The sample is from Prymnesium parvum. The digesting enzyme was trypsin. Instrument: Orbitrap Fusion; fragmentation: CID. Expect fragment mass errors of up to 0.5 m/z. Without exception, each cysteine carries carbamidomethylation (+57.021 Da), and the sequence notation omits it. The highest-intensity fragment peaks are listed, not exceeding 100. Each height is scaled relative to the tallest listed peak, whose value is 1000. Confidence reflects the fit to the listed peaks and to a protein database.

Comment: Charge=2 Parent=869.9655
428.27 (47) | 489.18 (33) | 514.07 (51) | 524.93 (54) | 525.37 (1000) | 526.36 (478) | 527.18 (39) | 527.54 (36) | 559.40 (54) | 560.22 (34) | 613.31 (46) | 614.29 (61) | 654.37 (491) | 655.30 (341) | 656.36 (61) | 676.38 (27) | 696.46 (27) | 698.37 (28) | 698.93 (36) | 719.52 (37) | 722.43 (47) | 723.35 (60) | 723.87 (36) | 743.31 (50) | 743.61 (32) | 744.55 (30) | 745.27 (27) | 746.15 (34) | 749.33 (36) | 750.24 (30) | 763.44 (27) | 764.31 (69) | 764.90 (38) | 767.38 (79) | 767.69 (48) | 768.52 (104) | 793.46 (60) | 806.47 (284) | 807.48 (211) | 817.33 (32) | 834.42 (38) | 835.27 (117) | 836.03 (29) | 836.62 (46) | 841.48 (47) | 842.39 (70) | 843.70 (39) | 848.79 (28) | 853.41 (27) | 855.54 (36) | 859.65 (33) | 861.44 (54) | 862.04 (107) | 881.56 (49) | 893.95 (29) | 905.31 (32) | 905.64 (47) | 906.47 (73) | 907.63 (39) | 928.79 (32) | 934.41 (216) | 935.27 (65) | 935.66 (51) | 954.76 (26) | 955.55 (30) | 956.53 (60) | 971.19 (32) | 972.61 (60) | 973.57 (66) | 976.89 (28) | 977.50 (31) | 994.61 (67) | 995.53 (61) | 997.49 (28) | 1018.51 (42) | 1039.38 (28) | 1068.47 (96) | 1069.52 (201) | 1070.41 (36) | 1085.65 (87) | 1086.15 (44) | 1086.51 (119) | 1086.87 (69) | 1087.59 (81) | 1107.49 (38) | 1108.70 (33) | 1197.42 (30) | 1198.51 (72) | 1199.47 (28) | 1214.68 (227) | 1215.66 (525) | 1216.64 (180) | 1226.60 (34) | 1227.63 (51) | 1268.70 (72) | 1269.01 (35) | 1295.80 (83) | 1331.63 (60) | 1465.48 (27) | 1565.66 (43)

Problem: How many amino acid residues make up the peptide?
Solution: The peptide is 15 residues long.

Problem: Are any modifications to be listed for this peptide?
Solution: None.

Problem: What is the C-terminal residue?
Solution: It is arginine (R).

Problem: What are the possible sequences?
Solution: IMVQCLNLLEPGPVR, confident

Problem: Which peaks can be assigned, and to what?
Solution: y4 428.27, y5 525.37, b5-H2O 614.29, y6 654.37, b7-H2O 841.48, b7-NH3 842.39, b8-NH3 955.55, b8 972.61, y9 994.61, b9-NH3 1068.47, b9 1085.65, b10 1214.68